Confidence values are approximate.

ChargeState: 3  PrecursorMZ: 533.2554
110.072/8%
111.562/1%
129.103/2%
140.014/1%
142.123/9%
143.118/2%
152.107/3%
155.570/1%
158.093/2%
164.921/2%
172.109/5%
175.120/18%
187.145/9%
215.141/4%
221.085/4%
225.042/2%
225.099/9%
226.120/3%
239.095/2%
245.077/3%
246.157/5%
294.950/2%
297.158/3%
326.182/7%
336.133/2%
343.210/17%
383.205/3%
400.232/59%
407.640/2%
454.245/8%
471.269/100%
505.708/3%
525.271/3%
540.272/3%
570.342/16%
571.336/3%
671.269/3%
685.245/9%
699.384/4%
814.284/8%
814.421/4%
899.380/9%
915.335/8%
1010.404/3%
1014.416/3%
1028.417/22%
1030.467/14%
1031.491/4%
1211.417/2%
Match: LTESHSEDEVAGPAR - 0.99
Molecular formula: C65H104N20O27
Mass error: +4.0 ppm
Protein: von Willebrand factor A domain-containing protein 2 (VWA2, Q5GFL6)
Location: 452-466
Precursor neutral mass: 1596.744 Da
Explained peaks:
m/z 471.269: y5+
m/z 400.232: y4+
m/z 1028.417: b9+
m/z 175.120: y1+
m/z 343.210: y3+
m/z 570.342: y6+
m/z 1030.467: y10+
m/z 187.145: a2+
m/z 899.380: b8+
m/z 225.099: internal-SH
m/z 110.072: imm H
m/z 454.245: y5-NH3+
m/z 326.182: y3-NH3+
m/z 246.157: y2+
m/z 172.109: y3++
m/z 699.384: y7+
m/z 215.141: b2+
m/z 814.421: y8+
m/z 1010.404: b9-H2O+
m/z 297.158: internal-AGPA
m/z 383.205: y4-NH3+
m/z 226.120: internal-AGP
m/z 245.077: internal-ED
m/z 505.708: b9-H2O++
m/z 158.093: y1-NH3+

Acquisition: organism=Homo sapiens. The peptide ions were fragmented by HCD.